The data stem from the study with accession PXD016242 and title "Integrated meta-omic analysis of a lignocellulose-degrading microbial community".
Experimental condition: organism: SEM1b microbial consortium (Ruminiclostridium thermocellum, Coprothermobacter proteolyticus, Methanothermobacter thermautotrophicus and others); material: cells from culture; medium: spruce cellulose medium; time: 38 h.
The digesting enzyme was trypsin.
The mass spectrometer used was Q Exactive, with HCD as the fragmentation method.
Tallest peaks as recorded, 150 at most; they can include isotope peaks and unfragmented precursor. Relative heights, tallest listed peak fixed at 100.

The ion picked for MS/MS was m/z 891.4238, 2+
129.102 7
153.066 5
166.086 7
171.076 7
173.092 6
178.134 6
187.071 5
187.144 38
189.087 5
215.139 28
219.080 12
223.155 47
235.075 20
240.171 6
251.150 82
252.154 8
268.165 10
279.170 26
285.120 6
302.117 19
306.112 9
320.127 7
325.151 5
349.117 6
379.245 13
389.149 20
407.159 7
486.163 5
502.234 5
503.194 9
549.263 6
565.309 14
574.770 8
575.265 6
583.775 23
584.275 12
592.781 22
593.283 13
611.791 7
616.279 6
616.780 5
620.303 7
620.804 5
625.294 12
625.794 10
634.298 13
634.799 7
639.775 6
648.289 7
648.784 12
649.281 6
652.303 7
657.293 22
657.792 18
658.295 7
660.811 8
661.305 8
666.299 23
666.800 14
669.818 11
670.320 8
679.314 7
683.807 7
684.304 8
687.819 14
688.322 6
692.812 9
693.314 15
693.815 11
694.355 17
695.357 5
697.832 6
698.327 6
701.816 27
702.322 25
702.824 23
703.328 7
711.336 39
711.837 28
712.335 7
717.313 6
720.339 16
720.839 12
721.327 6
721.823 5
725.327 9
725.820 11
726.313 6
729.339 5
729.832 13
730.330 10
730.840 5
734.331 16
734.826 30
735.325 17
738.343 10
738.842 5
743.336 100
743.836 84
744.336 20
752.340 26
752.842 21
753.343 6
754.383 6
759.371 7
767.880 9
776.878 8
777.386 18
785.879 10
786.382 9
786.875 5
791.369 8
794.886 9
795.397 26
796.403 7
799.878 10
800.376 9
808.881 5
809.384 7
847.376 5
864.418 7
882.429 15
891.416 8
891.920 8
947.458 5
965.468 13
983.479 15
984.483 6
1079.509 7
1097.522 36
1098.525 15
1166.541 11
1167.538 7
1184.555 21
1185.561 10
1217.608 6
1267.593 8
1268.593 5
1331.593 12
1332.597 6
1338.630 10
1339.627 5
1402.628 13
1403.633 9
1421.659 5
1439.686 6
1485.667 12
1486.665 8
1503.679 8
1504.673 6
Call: HLKGEETSTNSM[Oxidation]ATIF [99%]
Chemical formula: C75H120N20O28S
Theoretical neutral mass: 1780.8302 Da
Backbone bonds with an ion: 13 of 15
From protein: Isocitrate dehydrogenase [NADP] (Cthe_0285, A3DC45)
Organism: Acetivibrio thermocellus
Precursor neutral mass: 1780.833 Da
Cleavage: one end was not made by the enzyme
Stretches of unproven order: H1-L2, G4-E5
Peak assignments:
  166.09 y1
  279.17 y2
  251.15 b2
  379.25 b3
  565.31 b5
  694.36 b6
  795.40 b7
  882.43 b8
  983.48 b9
  1097.52 b10
  549.26 b10++
  1184.56 b11
  592.78 b11++
  1331.59 b12
  666.30 b12++
  1402.63 b13
  701.82 b13++
  1503.68 b14
  752.34 b14++
  808.88 b15++
  777.39 b7-H2O
  864.42 b8-H2O
  965.47 b9-H2O
  1079.51 b10-H2O
  1166.54 b11-H2O
  583.78 b11-H2O++
  1267.59 b12-CH4SO
  657.29 b12-H2O++
  1338.63 b13-CH4SO
  692.81 b13-H2O++
  1485.67 b14-H2O
  743.34 b14-H2O++
  799.88 b15-H2O++
  223.16 a2
  891.42 parent++
  171.08 int. TS-H2O
  173.09 int. AT
  187.07 int. GE
  187.14 int. TI-CO
  189.09 int. TS
  215.14 int. TI
  219.08 int. M[Oxidation]A
  235.08 int. SM[Oxidation]
  302.12 int. M[Oxidation]AT-H2O
  306.11 int. SM[Oxidation]A
  320.13 int. M[Oxidation]AT
  349.12 int. NSM[Oxidation]
  407.16 int. SM[Oxidation]AT
  252.15 b2 13C
  584.28 b11-H2O++ 13C
  593.28 b11++ 13C
  657.79 b12-H2O++ 13C
  658.30 b12-H2O++ 13C2
  666.80 b12++ 13C
  693.31 b13-H2O++ 13C
  693.82 b13-H2O++ 13C2
  695.36 b6 13C
  702.32 b13++ 13C
  702.82 b13++ 13C2
  703.33 b13++ 13C3
  743.84 b14-H2O++ 13C
  744.34 b14-H2O++ 13C2
  752.84 b14++ 13C
  753.34 b14++ 13C2
  796.40 b7 13C
  800.38 b15-H2O++ 13C
  809.38 b15++ 13C
  891.92 parent++ 13C
  984.48 b9 13C
  1098.53 b10 13C
  1167.54 b11-H2O 13C
  1185.56 b11 13C
  1268.59 b12-CH4SO 13C
  1332.60 b12 13C
  1339.63 b13-CH4SO 13C
  1403.63 b13 13C
  1486.67 b14-H2O 13C
  1504.67 b14 13C